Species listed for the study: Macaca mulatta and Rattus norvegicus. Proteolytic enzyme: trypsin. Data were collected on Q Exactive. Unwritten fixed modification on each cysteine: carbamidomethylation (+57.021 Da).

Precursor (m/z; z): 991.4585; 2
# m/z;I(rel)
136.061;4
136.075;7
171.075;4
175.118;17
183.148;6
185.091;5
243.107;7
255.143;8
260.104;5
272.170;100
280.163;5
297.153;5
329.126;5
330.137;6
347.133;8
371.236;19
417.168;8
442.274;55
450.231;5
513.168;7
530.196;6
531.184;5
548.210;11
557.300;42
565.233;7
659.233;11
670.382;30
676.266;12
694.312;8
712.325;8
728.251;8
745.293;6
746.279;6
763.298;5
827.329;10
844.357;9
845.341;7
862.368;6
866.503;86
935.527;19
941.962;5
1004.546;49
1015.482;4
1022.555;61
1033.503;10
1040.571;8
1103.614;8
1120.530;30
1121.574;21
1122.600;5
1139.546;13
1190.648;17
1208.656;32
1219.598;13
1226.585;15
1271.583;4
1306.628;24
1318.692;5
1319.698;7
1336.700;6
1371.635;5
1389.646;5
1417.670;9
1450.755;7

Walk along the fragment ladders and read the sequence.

Taking the precursor at m/z 991.4585 with its charge of 2+, we get a neutral mass of 1980.902 Da.

Reading the y ions from the C-terminus, with water plus a proton (19.018) as the start:
y1 175.118: +156.100 = R
y2 272.170: +97.052 = P
y3 371.236: +99.066 = V
y4 442.274: +71.038 = A
y5 557.300: +115.026 = D
y6 670.382: +113.082 = L/I
y8 866.503: +196.121 = a mass that would fit P + V
y9 1033.503: +167.000 = S(+79.97)
y10 1120.530: +87.027 = S
y11 1219.598: +99.068 = V
y12 1306.628: +87.030 = S
Intact peptide (MH+) less the final y ion: 675.28 = a stretch of undetermined residues

Stepping through the b ions from the N-terminus, beginning from a proton (1.007):
b? 260.104: +259.097 = a mass that would fit C(+57.02) + V, or M + Q
b? 347.133: +87.029 = S
b? 548.210: +201.077 = a mass that would fit N + S
b? 676.266: +128.056 = Q
b? 763.298: +87.032 = S
b? 862.368: +99.070 = V

These steps get as far as [259.097]S[201.077]QSVSS[+79.9663][196.121]LDAVPR, leaving the gaps open. Leu and Ile weigh the same, so both are written L.

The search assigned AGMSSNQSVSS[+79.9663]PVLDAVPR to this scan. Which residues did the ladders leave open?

- AGM: calculated 259.099, observed 259.097
- SN: calculated 201.075, observed 201.077
- PV: calculated 196.121, observed 196.121
Calculated mass 1980.898 Da; observed 1980.902 Da.

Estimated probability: 99%
Annotated peaks: {"y1": 175.118, "y2": 272.170, "y3": 371.236, "y4": 442.274, "y5": 557.300, "y6": 670.382, "y8": 866.503, "y9": 1033.503, "y10": 1120.530, "y11": 1219.598, "y12": 1306.628, "b3": 260.104, "b4": 347.133, "b6": 548.210, "b7": 676.266, "b8": 763.298, "b9": 862.368, "y2-NH3": 255.143, "y9-H3PO4": 935.527, "y9-H2O": 1015.482, "y10-H3PO4": 1022.555, "y12-H3PO4": 1208.656, "y13-H3PO4": 1336.700, "y13-NH3": 1417.670, "y14-H3PO4": 1450.755, "b4-H2O": 329.126, "b6-H2O": 530.196, "b6-NH3": 531.184, "b8-H2O": 745.293, "b8-NH3": 746.279, "b9-H2O": 844.357, "b9-NH3": 845.341, "internal NQ": 243.107, "internal SNQ": 330.137, "internal SSNQ": 417.168}